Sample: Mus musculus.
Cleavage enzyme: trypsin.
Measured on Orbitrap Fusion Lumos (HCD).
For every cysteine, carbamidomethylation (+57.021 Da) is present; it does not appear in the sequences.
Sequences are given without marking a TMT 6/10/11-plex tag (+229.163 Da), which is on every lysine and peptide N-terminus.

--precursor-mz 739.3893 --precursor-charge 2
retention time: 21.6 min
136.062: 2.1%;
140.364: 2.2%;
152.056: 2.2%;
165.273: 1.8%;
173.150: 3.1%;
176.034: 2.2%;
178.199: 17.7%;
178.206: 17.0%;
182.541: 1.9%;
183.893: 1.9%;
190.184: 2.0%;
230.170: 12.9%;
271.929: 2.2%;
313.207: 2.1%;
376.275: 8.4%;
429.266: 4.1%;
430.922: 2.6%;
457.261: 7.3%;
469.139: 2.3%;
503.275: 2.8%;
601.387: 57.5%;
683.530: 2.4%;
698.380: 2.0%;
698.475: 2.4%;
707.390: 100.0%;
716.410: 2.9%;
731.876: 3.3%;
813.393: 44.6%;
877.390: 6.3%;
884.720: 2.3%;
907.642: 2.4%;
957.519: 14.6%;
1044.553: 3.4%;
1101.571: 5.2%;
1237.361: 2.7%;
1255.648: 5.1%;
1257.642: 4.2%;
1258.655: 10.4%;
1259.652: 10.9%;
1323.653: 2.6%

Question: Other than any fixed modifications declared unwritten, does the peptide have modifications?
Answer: Yes, the following: oxidation on M1.

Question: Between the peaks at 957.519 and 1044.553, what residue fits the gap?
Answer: That is a gap of 87.034, so it matches serine (S) (residue mass 87.032).

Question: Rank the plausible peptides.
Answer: M(+15.99)GSPGSDPQK [high]

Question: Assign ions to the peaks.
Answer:
  230.170 intact tag
  376.275 y1
  457.261 b3-CH4SO
  601.387 y3
  707.390 parent-CH4SO++
  716.410 y4
  813.393 b7-CH4SO
  877.390 b7
  957.519 y7
  1044.553 y8
  1101.571 y9

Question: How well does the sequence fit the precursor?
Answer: The calculated value is m/z 739.3897, and the resulting error is -0.5 ppm.

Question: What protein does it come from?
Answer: NHS-like protein 3 (Nhsl3, A2A7S8), residues 1001 to 1010.

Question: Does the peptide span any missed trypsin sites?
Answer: No missed cleavages.